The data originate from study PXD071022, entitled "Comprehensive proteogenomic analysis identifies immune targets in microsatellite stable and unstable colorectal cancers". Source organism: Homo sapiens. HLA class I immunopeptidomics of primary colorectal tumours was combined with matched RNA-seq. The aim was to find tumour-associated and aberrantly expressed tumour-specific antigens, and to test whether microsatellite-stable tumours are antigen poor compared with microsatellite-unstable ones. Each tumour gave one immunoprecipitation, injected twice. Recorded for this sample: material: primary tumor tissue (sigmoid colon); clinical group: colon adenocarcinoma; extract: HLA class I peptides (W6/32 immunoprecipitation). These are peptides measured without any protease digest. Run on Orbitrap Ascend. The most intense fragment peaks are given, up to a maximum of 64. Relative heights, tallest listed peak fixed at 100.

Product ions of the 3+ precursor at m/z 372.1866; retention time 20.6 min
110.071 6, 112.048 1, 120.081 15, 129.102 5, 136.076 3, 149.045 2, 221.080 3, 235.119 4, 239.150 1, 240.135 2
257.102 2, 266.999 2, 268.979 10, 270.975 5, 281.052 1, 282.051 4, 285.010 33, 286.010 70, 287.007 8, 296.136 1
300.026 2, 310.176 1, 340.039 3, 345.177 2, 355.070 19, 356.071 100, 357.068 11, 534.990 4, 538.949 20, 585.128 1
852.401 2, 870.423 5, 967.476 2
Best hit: FPHSAHQKY
Confidence in the match: fairly confident, 90%
PTMs: none
Elemental formula: C52H71N15O13
Calculated mass: 1113.5356 Da
Precursor error: +2.1 ppm
Cleavages seen: 3 of 8
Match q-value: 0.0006
Taxon: Homo sapiens
Neutral mass: 1113.538 Da
Order taken from the database: H3-Q7, K8-Y9
Explained peaks:
310.176: y2+
870.423: y7+
967.476: y8+
852.401: y7-H2O+
110.071: Imm-H
120.081: Imm-F
136.076: Imm-Y